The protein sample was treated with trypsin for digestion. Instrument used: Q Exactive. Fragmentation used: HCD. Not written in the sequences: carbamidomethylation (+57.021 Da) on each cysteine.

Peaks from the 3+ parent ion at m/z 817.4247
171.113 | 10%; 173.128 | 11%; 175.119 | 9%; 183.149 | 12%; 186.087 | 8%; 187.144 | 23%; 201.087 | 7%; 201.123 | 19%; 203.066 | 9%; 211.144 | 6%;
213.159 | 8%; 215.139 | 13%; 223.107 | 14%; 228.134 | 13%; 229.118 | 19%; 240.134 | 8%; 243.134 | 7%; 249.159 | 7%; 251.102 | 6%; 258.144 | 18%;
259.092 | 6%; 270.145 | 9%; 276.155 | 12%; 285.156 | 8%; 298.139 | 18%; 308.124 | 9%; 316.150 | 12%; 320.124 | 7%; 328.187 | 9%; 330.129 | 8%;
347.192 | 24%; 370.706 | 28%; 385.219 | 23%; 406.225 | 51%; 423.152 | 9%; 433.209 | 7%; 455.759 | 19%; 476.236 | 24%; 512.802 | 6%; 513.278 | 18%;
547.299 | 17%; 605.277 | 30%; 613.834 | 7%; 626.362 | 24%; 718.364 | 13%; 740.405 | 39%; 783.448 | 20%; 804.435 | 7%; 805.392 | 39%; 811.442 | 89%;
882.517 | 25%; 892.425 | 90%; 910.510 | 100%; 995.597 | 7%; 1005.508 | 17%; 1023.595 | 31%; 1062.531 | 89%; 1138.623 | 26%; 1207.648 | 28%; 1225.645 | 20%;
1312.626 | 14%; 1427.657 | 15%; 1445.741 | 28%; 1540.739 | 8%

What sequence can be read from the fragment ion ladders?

The uncharged mass of the precursor at m/z 817.4247 (3+) is 2449.252 Da.

y series, read from the C-terminus, starting from water plus a proton (19.018):
y2 276.155: +257.137 = possibly E + K, or R + T
y3 347.192: +71.037 = A
y4 476.236: +129.044 = E
y5 605.277: +129.041 = E
y6 718.364: +113.087 = L/I
y7 805.392: +87.028 = S
y8 892.425: +87.033 = S
y9 1005.508: +113.083 = L/I
y10 1062.531: +57.023 = G
y12 1312.626: +250.095 = possibly S + Y
y13 1427.657: +115.031 = maybe D
y14 1540.739: +113.082 = L/I
Difference between MH+ and the last y ion: 909.52 = a gap (residues unknown)

b series, N-terminal end first, starting from the mass of a proton (1.007):
b? 385.219: +384.212 = a gap (residues unknown)
b? 513.278: +128.059 = Q
b? 626.362: +113.084 = L/I
b? 740.405: +114.043 = N
b? 811.442: +71.037 = A
b? 910.510: +99.068 = V
b? 1023.595: +113.085 = L/I
b? 1138.623: +115.028 = maybe D
b? 1225.645: +87.022 = S
b? 1445.741: +220.096 = possibly G + Y

The complement of y 1062.531 lies 163.09 from b 1225.645: Y

These singly charged ions give only part of the sequence: (384.212 Da)QLNAVL(115.028 Da)SYGLSSLEEA(257.137 Da). L stands for leucine or isoleucine, which have the same mass.

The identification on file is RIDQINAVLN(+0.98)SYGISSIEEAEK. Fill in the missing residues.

RID weighs 384.212, for the gap of 384.212.
N(+0.98) weighs 115.027, for the gap of 115.028.
EK weighs 257.138, for the gap of 257.137.
Peptide mass: 2449.234 Da (calculated).

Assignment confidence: 99%
Identified fragments: 171.113 internal AV | 173.128 internal IS-CO | 186.087 internal NA | 201.087 internal EA | 201.123 internal IS | 203.066 internal N(+0.98)S | 213.159 internal VL | 215.139 internal IE-CO | 223.107 internal SY-CO | 228.134 internal IN | 229.118 internal ID | 243.134 internal IE | 251.102 internal SY | 258.144 y2-H2O | 259.092 internal EE | 276.155 y2 | 285.156 internal NAV | 298.139 internal LN(+0.98)S-H2O | 308.124 internal SYG | 316.150 internal LN(+0.98)S | 328.187 internal VLN(+0.98) | 330.129 internal EEA | 347.192 y3 | 370.706 b6++ | 385.219 b3 | 406.225 b7++ | 423.152 internal N(+0.98)SYG | 455.759 b8++ | 476.236 y4 | 513.278 b4 | 605.277 y5 | 626.362 b5 | 718.364 y6 | 740.405 b6 | 783.448 a7 | 805.392 y7 | 811.442 b7 | 882.517 a8 | 892.425 y8 | 910.510 b8 | 995.597 a9 | 1005.508 y9 | 1023.595 b9 | 1062.531 y10 | 1138.623 b10 | 1207.648 b11-H2O | 1225.645 b11 | 1312.626 y12 | 1427.657 y13 | 1445.741 b13 | 1540.739 y14